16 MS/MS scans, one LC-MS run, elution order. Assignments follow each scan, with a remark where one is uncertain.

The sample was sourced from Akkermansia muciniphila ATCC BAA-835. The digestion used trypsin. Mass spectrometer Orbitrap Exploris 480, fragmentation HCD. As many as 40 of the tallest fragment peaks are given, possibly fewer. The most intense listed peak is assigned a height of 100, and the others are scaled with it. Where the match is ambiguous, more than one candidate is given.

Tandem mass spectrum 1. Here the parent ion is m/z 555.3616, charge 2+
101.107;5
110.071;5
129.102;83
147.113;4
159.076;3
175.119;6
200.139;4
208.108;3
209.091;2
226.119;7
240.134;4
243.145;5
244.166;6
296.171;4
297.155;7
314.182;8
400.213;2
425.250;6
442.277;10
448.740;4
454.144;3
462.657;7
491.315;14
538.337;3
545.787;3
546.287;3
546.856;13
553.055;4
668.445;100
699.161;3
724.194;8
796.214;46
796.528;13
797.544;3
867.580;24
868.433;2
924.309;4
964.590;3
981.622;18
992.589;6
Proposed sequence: KNAKPVLLAR
How sure: 99%
PTMs: none | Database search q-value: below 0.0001 | Neutral mass: 1108.709 Da
Matched peaks:
101.107;5 = a1
110.071;5 = ?
129.102;83 = ?
147.113;4 = ?
159.076;3 = ?
175.119;6 = y1
200.139;4 = int. AK
208.108;3 = ?
209.091;2 = ?
226.119;7 = b2-NH3
240.134;4 = ?
243.145;5 = b2
244.166;6 = ?
296.171;4 = b3-H2O
297.155;7 = b3-NH3
314.182;8 = b3
400.213;2 = ?
425.250;6 = b4-NH3
442.277;10 = b4
448.740;4 = ?
454.144;3 = ?
462.657;7 = ?
491.315;14 = y9²⁺
538.337;3 = ?
545.787;3 = ?
546.287;3 = ?
546.856;13 = ?
553.055;4 = ?
668.445;100 = y6
699.161;3 = ?
724.194;8 = ?
796.214;46 = ?
796.528;13 = ?
797.544;3 = ?
867.580;24 = y8
868.433;2 = ?
924.309;4 = ?
964.590;3 = y9-NH3
981.622;18 = y9
992.589;6 = ?

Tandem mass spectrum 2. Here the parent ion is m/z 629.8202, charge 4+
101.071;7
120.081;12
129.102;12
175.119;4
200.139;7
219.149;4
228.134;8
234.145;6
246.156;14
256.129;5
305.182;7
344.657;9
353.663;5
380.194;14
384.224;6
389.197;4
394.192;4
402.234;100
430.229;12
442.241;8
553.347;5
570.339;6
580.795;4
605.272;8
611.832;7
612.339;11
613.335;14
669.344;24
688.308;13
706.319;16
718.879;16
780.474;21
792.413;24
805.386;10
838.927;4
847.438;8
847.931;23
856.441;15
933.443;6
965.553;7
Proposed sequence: KNNTM[+15.9949]TVQFVDEQGQPIKHSAK
How sure: 99%
PTMs: oxidation on M5 | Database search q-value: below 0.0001 | Neutral mass: 2515.252 Da
Matched peaks:
101.071;7 = immonium Q
120.081;12 = immonium F
129.102;12 = y1-H2O
175.119;4 = ?
200.139;7 = y2-H2O
219.149;4 = ?
228.134;8 = int. VQ
234.145;6 = ?
246.156;14 = ?
256.129;5 = ?
305.182;7 = y3
344.657;9 = b6-H2O²⁺
353.663;5 = b6²⁺
380.194;14 = ?
384.224;6 = ?
389.197;4 = ?
394.192;4 = b7-H2O²⁺
402.234;100 = ?
430.229;12 = ?
442.241;8 = y4
553.347;5 = ?
570.339;6 = y5
580.795;4 = ?
605.272;8 = b5
611.832;7 = y11²⁺
612.339;11 = y11²⁺ M+1
613.335;14 = ?
669.344;24 = y12²⁺
688.308;13 = b6-H2O
706.319;16 = b6
718.879;16 = y13²⁺
780.474;21 = y7
792.413;24 = y14²⁺
805.386;10 = b7
838.927;4 = ?
847.438;8 = y15-H2O²⁺
847.931;23 = y15-NH3²⁺
856.441;15 = y15²⁺
933.443;6 = b8
965.553;7 = y9

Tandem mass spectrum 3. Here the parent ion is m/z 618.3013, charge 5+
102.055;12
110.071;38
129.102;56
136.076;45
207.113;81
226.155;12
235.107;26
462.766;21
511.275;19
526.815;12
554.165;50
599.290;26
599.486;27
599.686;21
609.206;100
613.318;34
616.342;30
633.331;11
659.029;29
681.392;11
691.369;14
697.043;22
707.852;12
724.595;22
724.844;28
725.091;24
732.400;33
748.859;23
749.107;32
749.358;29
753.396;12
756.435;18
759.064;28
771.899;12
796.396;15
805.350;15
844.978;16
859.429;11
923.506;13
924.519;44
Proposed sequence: SFYDGNEGENGASAPKPAGADKPAPGLRGEK
How sure: 90%
PTMs: none | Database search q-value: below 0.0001 | Neutral mass: 3086.470 Da
Matched peaks:
102.055;12 = immonium E
110.071;38 = ?
129.102;56 = y1-H2O
136.076;45 = immonium Y
207.113;81 = a2
226.155;12 = ?
235.107;26 = b2
462.766;21 = y9²⁺
511.275;19 = ?
526.815;12 = y10²⁺
554.165;50 = ?
599.290;26 = ?
599.486;27 = ?
599.686;21 = ?
609.206;100 = ?
613.318;34 = ?
616.342;30 = y19³⁺
633.331;11 = ?
659.029;29 = y21³⁺
681.392;11 = ?
691.369;14 = ?
697.043;22 = y22³⁺
707.852;12 = ?
724.595;22 = ?
724.844;28 = ?
725.091;24 = ?
732.400;33 = y15²⁺
748.859;23 = ?
749.107;32 = ?
749.358;29 = ?
753.396;12 = ?
756.435;18 = y7
759.064;28 = y24³⁺
771.899;12 = ?
796.396;15 = ?
805.350;15 = ?
844.978;16 = y17²⁺
859.429;11 = ?
923.506;13 = ?
924.519;44 = y9

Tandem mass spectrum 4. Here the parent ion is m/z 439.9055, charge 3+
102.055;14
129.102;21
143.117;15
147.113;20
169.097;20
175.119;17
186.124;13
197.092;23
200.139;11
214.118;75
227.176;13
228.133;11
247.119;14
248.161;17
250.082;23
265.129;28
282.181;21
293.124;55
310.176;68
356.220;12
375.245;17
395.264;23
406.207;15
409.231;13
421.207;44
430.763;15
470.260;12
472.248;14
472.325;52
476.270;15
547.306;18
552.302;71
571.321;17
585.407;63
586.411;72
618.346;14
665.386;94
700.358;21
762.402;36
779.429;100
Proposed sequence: SIRDVEAAVETK
How sure: 90%
PTMs: none | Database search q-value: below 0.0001 | Neutral mass: 1316.695 Da
Matched peaks:
102.055;14 = immonium E
129.102;21 = y1-H2O
143.117;15 = ?
147.113;20 = y1
169.097;20 = ?
175.119;17 = ?
186.124;13 = ?
197.092;23 = ?
200.139;11 = ?
214.118;75 = ?
227.176;13 = ?
228.133;11 = ?
247.119;14 = ?
248.161;17 = y2
250.082;23 = ?
265.129;28 = ?
282.181;21 = ?
293.124;55 = ?
310.176;68 = ?
356.220;12 = ?
375.245;17 = ?
395.264;23 = ?
406.207;15 = ?
409.231;13 = ?
421.207;44 = ?
430.763;15 = ?
470.260;12 = ?
472.248;14 = b4
472.325;52 = ?
476.270;15 = y4
547.306;18 = y5
552.302;71 = ?
571.321;17 = b5
585.407;63 = ?
586.411;72 = ?
618.346;14 = y6
665.386;94 = ?
700.358;21 = b6
762.402;36 = ?
779.429;100 = ?

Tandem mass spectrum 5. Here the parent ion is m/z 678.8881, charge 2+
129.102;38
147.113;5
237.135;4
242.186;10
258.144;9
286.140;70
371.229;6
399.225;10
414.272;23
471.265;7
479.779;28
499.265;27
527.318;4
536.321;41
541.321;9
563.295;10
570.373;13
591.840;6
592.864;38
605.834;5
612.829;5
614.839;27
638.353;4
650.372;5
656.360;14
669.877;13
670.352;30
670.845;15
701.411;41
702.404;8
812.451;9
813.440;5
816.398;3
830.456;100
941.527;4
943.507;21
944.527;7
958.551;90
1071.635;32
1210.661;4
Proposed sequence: GDILKEMRPGLK
How sure: 99%
PTMs: none | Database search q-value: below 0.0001 | Neutral mass: 1355.762 Da
Matched peaks:
129.102;38 = y1-H2O
147.113;5 = y1
237.135;4 = ?
242.186;10 = y2-H2O
258.144;9 = a3
286.140;70 = b3
371.229;6 = a4
399.225;10 = b4
414.272;23 = y4
471.265;7 = y8-NH3²⁺
479.779;28 = y8²⁺
499.265;27 = ?
527.318;4 = b5
536.321;41 = y9²⁺
541.321;9 = ?
563.295;10 = ?
570.373;13 = y5
591.840;6 = ?
592.864;38 = y10²⁺
605.834;5 = b11²⁺
612.829;5 = ?
614.839;27 = ?
638.353;4 = b6-H2O
650.372;5 = y11²⁺
656.360;14 = b6
669.877;13 = parent-H2O²⁺
670.352;30 = ?
670.845;15 = ?
701.411;41 = y6
702.404;8 = ?
812.451;9 = y7-H2O
813.440;5 = ?
816.398;3 = ?
830.456;100 = y7
941.527;4 = y8-NH3
943.507;21 = b8
944.527;7 = ?
958.551;90 = y8
1071.635;32 = y9
1210.661;4 = b11

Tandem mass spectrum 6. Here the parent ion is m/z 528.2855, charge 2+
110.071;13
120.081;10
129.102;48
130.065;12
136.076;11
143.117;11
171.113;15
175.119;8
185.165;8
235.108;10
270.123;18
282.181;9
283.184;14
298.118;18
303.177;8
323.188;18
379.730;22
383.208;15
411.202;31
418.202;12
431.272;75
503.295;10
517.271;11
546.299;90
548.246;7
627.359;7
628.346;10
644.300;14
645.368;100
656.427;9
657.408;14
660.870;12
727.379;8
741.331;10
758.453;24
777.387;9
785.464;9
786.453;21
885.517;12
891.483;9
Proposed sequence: [-17.0265]-QWIVDQRK
How sure: 99%
PTMs: cyclisation to pyroglutamate on the N-terminus | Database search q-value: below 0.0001 | Neutral mass: 1054.556 Da
Matched peaks:
110.071;13 = ?
120.081;10 = ?
129.102;48 = y1-H2O
130.065;12 = ?
136.076;11 = ?
143.117;11 = ?
171.113;15 = ?
175.119;8 = ?
185.165;8 = ?
235.108;10 = ?
270.123;18 = a2
282.181;9 = ?
283.184;14 = ?
298.118;18 = b2
303.177;8 = ?
323.188;18 = y5²⁺
379.730;22 = y6²⁺
383.208;15 = a3
411.202;31 = b3
418.202;12 = ?
431.272;75 = y3
503.295;10 = ?
517.271;11 = ?
546.299;90 = y4
548.246;7 = ?
627.359;7 = y5-H2O
628.346;10 = y5-NH3
644.300;14 = ?
645.368;100 = y5
656.427;9 = ?
657.408;14 = ?
660.870;12 = ?
727.379;8 = ?
741.331;10 = ?
758.453;24 = y6
777.387;9 = ?
785.464;9 = ?
786.453;21 = ?
885.517;12 = ?
891.483;9 = ?

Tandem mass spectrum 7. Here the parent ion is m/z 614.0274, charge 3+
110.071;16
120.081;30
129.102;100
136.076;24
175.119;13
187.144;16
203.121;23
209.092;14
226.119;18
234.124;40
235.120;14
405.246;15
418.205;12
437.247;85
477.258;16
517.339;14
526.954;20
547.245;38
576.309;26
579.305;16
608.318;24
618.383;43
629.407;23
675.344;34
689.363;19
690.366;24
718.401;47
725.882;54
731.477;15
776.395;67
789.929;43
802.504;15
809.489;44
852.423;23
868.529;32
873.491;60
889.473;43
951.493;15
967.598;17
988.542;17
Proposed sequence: IGQLKLTNVPM[+15.9949]LEVLR
How sure: 90%
PTMs: oxidation on M11 | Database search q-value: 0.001 | Neutral mass: 1839.060 Da
Matched peaks:
110.071;16 = ?
120.081;30 = ?
129.102;100 = ?
136.076;24 = ?
175.119;13 = y1
187.144;16 = ?
203.121;23 = ?
209.092;14 = ?
226.119;18 = ?
234.124;40 = ?
235.120;14 = ?
405.246;15 = ?
418.205;12 = ?
437.247;85 = y7²⁺
477.258;16 = ?
517.339;14 = ?
526.954;20 = ?
547.245;38 = ?
576.309;26 = ?
579.305;16 = ?
608.318;24 = ?
618.383;43 = ?
629.407;23 = y5
675.344;34 = ?
689.363;19 = ?
690.366;24 = ?
718.401;47 = b13-H2O²⁺
725.882;54 = ?
731.477;15 = ?
776.395;67 = ?
789.929;43 = ?
802.504;15 = ?
809.489;44 = y7-CH4SO
852.423;23 = ?
868.529;32 = b8
873.491;60 = y7
889.473;43 = ?
951.493;15 = ?
967.598;17 = b9
988.542;17 = ?
Probably mixed in: NFKAEVYVLTKEEGGR (3+), giving y4 418.205, y6 675.344, b6 689.363, y7 776.395, b7 852.423, y8 889.473, b8 951.493, y9 988.542

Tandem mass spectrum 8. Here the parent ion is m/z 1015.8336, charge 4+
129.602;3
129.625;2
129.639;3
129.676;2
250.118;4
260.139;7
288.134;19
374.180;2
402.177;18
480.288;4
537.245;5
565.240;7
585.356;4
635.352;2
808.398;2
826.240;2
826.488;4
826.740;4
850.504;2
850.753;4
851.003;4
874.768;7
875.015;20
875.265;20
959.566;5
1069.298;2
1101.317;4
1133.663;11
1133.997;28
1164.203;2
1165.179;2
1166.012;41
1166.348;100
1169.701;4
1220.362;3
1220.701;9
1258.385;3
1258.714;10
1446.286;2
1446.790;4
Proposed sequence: TWNYPPPPVIIRPQPPPPRPVPPSPIPLPVKPSLYR
How sure: 60%
Neutral mass: 4059.305 Da
Matched peaks:
129.602;3 = ?
129.625;2 = ?
129.639;3 = ?
129.676;2 = ?
250.118;4 = ?
260.139;7 = a2
288.134;19 = b2
374.180;2 = a3
402.177;18 = b3
480.288;4 = y8²⁺
537.245;5 = a4
565.240;7 = b4
585.356;4 = y10²⁺
635.352;2 = y5
808.398;2 = ?
826.240;2 = ?
826.488;4 = ?
826.740;4 = ?
850.504;2 = ?
850.753;4 = ?
851.003;4 = ?
874.768;7 = ?
875.015;20 = ?
875.265;20 = ?
959.566;5 = y8
1069.298;2 = ?
1101.317;4 = y30³⁺
1133.663;11 = y31³⁺
1133.997;28 = y31³⁺ M+1
1164.203;2 = ?
1165.179;2 = ?
1166.012;41 = y32³⁺
1166.348;100 = y32³⁺ M+1
1169.701;4 = y10
1220.362;3 = y33³⁺
1220.701;9 = y33³⁺ M+1
1258.385;3 = y34³⁺
1258.714;10 = y34³⁺ M+1
1446.286;2 = b26²⁺
1446.790;4 = b26²⁺ M+1

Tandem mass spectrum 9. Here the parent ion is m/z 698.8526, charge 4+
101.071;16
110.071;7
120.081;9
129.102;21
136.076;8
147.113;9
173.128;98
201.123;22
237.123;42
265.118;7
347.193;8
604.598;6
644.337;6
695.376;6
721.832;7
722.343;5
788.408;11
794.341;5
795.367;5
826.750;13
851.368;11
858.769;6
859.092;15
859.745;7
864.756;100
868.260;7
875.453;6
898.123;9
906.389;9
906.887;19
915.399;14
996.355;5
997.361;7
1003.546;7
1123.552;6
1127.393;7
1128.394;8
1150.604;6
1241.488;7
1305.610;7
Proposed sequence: TVNDSLARFDASVEHFKQTALDAEK
How sure: 90%
PTMs: none | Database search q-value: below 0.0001 | Neutral mass: 2791.381 Da
Matched peaks:
101.071;16 = immonium Q
110.071;7 = immonium H
120.081;9 = immonium F
129.102;21 = y1-H2O
136.076;8 = ?
147.113;9 = y1
173.128;98 = a2
201.123;22 = b2
237.123;42 = ?
265.118;7 = ?
347.193;8 = y3
604.598;6 = ?
644.337;6 = y11²⁺
695.376;6 = ?
721.832;7 = ?
722.343;5 = ?
788.408;11 = y21³⁺
794.341;5 = ?
795.367;5 = ?
826.750;13 = y22³⁺
851.368;11 = ?
858.769;6 = ?
859.092;15 = ?
859.745;7 = ?
864.756;100 = y23³⁺
868.260;7 = ?
875.453;6 = y8
898.123;9 = ?
906.389;9 = ?
906.887;19 = ?
915.399;14 = ?
996.355;5 = ?
997.361;7 = ?
1003.546;7 = y9
1123.552;6 = ?
1127.393;7 = ?
1128.394;8 = ?
1150.604;6 = y10
1241.488;7 = ?
1305.610;7 = ?

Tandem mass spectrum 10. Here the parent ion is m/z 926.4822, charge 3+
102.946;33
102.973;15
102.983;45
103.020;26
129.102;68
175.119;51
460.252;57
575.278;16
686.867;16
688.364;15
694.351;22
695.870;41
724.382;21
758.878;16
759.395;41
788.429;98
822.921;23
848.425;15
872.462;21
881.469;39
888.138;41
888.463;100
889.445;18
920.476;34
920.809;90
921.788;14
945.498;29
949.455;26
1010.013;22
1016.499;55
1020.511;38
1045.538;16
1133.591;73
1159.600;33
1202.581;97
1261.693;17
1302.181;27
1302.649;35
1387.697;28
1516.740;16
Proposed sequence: DYQRTALTAIKEGKWQEALDAVDR
How sure: 99%
PTMs: none | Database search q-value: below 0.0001 | Neutral mass: 2776.425 Da
Matched peaks:
102.946;33 = ?
102.973;15 = ?
102.983;45 = ?
103.020;26 = ?
129.102;68 = ?
175.119;51 = y1
460.252;57 = y4
575.278;16 = y5
686.867;16 = b12-H2O²⁺
688.364;15 = y6
694.351;22 = y12²⁺
695.870;41 = b12²⁺
724.382;21 = b13²⁺
758.878;16 = y13²⁺
759.395;41 = y7
788.429;98 = b14²⁺
822.921;23 = y14²⁺
848.425;15 = b7
872.462;21 = b15-H2O²⁺
881.469;39 = b15²⁺
888.138;41 = y23³⁺
888.463;100 = ?
889.445;18 = ?
920.476;34 = parent-H2O³⁺
920.809;90 = parent-NH3³⁺
921.788;14 = ?
945.498;29 = b16²⁺
949.455;26 = ?
1010.013;22 = b17²⁺
1016.499;55 = y9
1020.511;38 = b9
1045.538;16 = b18²⁺
1133.591;73 = b10
1159.600;33 = b20²⁺
1202.581;97 = y10
1261.693;17 = b11
1302.181;27 = ?
1302.649;35 = ?
1387.697;28 = y12
1516.740;16 = y13

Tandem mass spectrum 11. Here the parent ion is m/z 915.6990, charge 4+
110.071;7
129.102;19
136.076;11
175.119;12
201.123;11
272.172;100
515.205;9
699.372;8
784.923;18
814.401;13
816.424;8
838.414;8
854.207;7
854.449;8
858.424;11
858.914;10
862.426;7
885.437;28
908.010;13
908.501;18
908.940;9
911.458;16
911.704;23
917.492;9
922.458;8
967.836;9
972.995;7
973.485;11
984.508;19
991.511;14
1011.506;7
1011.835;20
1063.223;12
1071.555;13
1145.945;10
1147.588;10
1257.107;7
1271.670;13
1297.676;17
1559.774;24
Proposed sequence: DVDNALHEVIQTWGHKTPEEAAAYVADMKQHR
How sure: 90%
PTMs: none | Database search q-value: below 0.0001 | Neutral mass: 3658.767 Da
Matched peaks:
110.071;7 = immonium H
129.102;19 = ?
136.076;11 = immonium Y
175.119;12 = y1
201.123;11 = ?
272.172;100 = ?
515.205;9 = b5
699.372;8 = y5
784.923;18 = ?
814.401;13 = y6
816.424;8 = ?
838.414;8 = b23³⁺
854.207;7 = ?
854.449;8 = ?
858.424;11 = b15²⁺
858.914;10 = ?
862.426;7 = ?
885.437;28 = y7
908.010;13 = ?
908.501;18 = ?
908.940;9 = y16²⁺
911.458;16 = parent-NH3⁴⁺
911.704;23 = parent-NH3⁴⁺ M+1
917.492;9 = ?
922.458;8 = b16²⁺
967.836;9 = ?
972.995;7 = b17²⁺
973.485;11 = ?
984.508;19 = y8
991.511;14 = ?
1011.506;7 = y26³⁺
1011.835;20 = y26³⁺ M+1
1063.223;12 = ?
1071.555;13 = ?
1145.945;10 = ?
1147.588;10 = y9
1257.107;7 = b23²⁺
1271.670;13 = ?
1297.676;17 = ?
1559.774;24 = ?

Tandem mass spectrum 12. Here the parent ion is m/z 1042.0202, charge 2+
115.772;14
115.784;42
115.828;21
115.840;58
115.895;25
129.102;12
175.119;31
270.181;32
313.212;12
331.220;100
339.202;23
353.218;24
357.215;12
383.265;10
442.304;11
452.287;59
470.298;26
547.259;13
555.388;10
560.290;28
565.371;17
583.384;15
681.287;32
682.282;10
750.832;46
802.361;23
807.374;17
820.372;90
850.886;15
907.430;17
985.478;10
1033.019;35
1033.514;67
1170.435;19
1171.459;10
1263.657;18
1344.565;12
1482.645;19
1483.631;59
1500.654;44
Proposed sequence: IGVLSLPSFYADMEGGDRR
How sure: 99%
PTMs: none | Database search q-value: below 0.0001 | Neutral mass: 2082.026 Da
Matched peaks:
115.772;14 = ?
115.784;42 = ?
115.828;21 = ?
115.840;58 = ?
115.895;25 = ?
129.102;12 = ?
175.119;31 = y1
270.181;32 = b3
313.212;12 = y2-H2O
331.220;100 = y2
339.202;23 = ?
353.218;24 = ?
357.215;12 = int. GVLS
383.265;10 = b4
442.304;11 = a5
452.287;59 = b5-H2O
470.298;26 = b5
547.259;13 = ?
555.388;10 = a6
560.290;28 = y5
565.371;17 = b6-H2O
583.384;15 = b6
681.287;32 = int. PSFYAD
682.282;10 = ?
750.832;46 = y13²⁺
802.361;23 = y7-H2O
807.374;17 = y14²⁺
820.372;90 = y7
850.886;15 = y15²⁺
907.430;17 = y16²⁺
985.478;10 = y18²⁺
1033.019;35 = parent-H2O²⁺
1033.514;67 = parent-NH3²⁺
1170.435;19 = ?
1171.459;10 = ?
1263.657;18 = b12
1344.565;12 = ?
1482.645;19 = y13-H2O
1483.631;59 = y13-NH3
1500.654;44 = y13

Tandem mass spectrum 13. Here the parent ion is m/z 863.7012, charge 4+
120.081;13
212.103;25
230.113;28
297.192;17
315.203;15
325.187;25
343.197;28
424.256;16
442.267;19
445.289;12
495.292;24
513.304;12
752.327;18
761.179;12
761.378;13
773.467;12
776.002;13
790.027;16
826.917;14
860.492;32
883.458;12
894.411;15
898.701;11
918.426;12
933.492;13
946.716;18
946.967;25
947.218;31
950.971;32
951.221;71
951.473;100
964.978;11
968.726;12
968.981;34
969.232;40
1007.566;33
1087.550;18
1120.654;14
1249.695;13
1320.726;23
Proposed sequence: RPDELRDELTALGADLVVGEDDGDVVKNTLAR
How sure: 60%
Neutral mass: 3450.776 Da
Matched peaks:
120.081;13 = ?
212.103;25 = ?
230.113;28 = ?
297.192;17 = ?
315.203;15 = ?
325.187;25 = ?
343.197;28 = y6-NH3²⁺
424.256;16 = ?
442.267;19 = y8-NH3²⁺
445.289;12 = ?
495.292;24 = ?
513.304;12 = ?
752.327;18 = ?
761.179;12 = ?
761.378;13 = ?
773.467;12 = ?
776.002;13 = ?
790.027;16 = ?
826.917;14 = b15²⁺
860.492;32 = ?
883.458;12 = b16²⁺
894.411;15 = ?
898.701;11 = ?
918.426;12 = ?
933.492;13 = ?
946.716;18 = ?
946.967;25 = ?
947.218;31 = ?
950.971;32 = ?
951.221;71 = ?
951.473;100 = ?
964.978;11 = ?
968.726;12 = ?
968.981;34 = ?
969.232;40 = ?
1007.566;33 = ?
1087.550;18 = ?
1120.654;14 = ?
1249.695;13 = ?
1320.726;23 = ?
Probably mixed in: AGTLVAPNGWSPEHGPREDGVMHDQQLIAELFSNTIKAAR (5+), giving b3 230.113, y4 445.289, b6 513.304, y7 773.467, y8 860.492, y9 1007.566, y10 1120.654, y11 1249.695, y12 1320.726

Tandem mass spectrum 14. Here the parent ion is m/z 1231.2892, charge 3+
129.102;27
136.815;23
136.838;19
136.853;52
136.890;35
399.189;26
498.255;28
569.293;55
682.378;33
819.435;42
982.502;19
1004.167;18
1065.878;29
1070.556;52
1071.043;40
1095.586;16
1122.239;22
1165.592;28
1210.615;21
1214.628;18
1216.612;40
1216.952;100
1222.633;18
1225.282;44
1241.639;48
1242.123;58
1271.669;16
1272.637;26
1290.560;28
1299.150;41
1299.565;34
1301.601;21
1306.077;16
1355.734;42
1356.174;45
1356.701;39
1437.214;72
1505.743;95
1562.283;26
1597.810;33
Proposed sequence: TPEAVALHYIDNLDAKLEMFRGAYETSEALAPR
How sure: 90%
PTMs: none | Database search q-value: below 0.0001 | Neutral mass: 3690.846 Da
Matched peaks:
129.102;27 = ?
136.815;23 = ?
136.838;19 = ?
136.853;52 = ?
136.890;35 = ?
399.189;26 = b4
498.255;28 = b5
569.293;55 = b6
682.378;33 = b7
819.435;42 = b8
982.502;19 = b9
1004.167;18 = ?
1065.878;29 = ?
1070.556;52 = y19²⁺
1071.043;40 = ?
1095.586;16 = b10
1122.239;22 = y30³⁺
1165.592;28 = ?
1210.615;21 = b11
1214.628;18 = b21²⁺
1216.612;40 = ?
1216.952;100 = ?
1222.633;18 = ?
1225.282;44 = parent-H2O³⁺
1241.639;48 = y22²⁺
1242.123;58 = ?
1271.669;16 = ?
1272.637;26 = ?
1290.560;28 = ?
1299.150;41 = y23²⁺
1299.565;34 = ?
1301.601;21 = ?
1306.077;16 = ?
1355.734;42 = ?
1356.174;45 = ?
1356.701;39 = ?
1437.214;72 = y25²⁺
1505.743;95 = y26²⁺
1562.283;26 = y27²⁺
1597.810;33 = y28²⁺

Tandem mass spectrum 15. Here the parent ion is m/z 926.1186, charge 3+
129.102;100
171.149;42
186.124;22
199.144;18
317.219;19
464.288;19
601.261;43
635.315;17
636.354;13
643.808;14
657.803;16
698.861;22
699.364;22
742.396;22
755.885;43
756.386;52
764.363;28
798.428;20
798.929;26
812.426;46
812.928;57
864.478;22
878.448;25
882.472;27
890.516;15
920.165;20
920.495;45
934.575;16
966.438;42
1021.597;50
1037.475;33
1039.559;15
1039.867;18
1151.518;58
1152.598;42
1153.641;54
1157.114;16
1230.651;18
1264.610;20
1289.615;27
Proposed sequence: VVPMSVKEGNGEGDLLNACVEMLESR
How sure: 90%
PTMs: none | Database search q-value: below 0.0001 | Neutral mass: 2775.334 Da
Matched peaks:
129.102;100 = ?
171.149;42 = a2
186.124;22 = ?
199.144;18 = b2
317.219;19 = ?
464.288;19 = ?
601.261;43 = ?
635.315;17 = y5
636.354;13 = ?
643.808;14 = ?
657.803;16 = ?
698.861;22 = ?
699.364;22 = ?
742.396;22 = ?
755.885;43 = ?
756.386;52 = ?
764.363;28 = y6
798.428;20 = ?
798.929;26 = ?
812.426;46 = ?
812.928;57 = ?
864.478;22 = ?
878.448;25 = ?
882.472;27 = ?
890.516;15 = ?
920.165;20 = ?
920.495;45 = ?
934.575;16 = ?
966.438;42 = y8
1021.597;50 = ?
1037.475;33 = y9
1039.559;15 = ?
1039.867;18 = ?
1151.518;58 = y10
1152.598;42 = ?
1153.641;54 = ?
1157.114;16 = ?
1230.651;18 = ?
1264.610;20 = y11
1289.615;27 = y24²⁺

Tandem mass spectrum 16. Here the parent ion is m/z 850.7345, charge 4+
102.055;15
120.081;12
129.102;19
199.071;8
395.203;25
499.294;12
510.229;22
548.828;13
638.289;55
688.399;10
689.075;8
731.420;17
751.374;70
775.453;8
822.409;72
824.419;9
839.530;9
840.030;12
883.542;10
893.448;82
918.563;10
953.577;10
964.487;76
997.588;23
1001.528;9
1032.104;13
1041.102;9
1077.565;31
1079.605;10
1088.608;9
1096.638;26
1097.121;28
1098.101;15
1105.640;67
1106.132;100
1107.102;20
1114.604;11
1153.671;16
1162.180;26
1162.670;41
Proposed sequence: QKLFNGPIVVLINKLSASASEILAAALQDYGR
How sure: 90%
PTMs: none | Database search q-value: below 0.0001 | Neutral mass: 3398.909 Da
Matched peaks:
102.055;15 = immonium E
120.081;12 = b2-H2O²⁺
129.102;19 = ?
199.071;8 = ?
395.203;25 = y3
499.294;12 = b9²⁺
510.229;22 = y4
548.828;13 = b10²⁺
638.289;55 = y5
688.399;10 = ?
689.075;8 = ?
731.420;17 = ?
751.374;70 = y6
775.453;8 = ?
822.409;72 = y7
824.419;9 = ?
839.530;9 = b15²⁺
840.030;12 = b15²⁺ M+1
883.542;10 = ?
893.448;82 = y8
918.563;10 = b17²⁺
953.577;10 = ?
964.487;76 = y9
997.588;23 = b9
1001.528;9 = ?
1032.104;13 = b20-H2O²⁺
1041.102;9 = b20²⁺
1077.565;31 = y10
1079.605;10 = ?
1088.608;9 = ?
1096.638;26 = b10
1097.121;28 = b21-NH3²⁺
1098.101;15 = ?
1105.640;67 = b21²⁺
1106.132;100 = ?
1107.102;20 = ?
1114.604;11 = ?
1153.671;16 = b22-NH3²⁺
1162.180;26 = b22²⁺
1162.670;41 = ?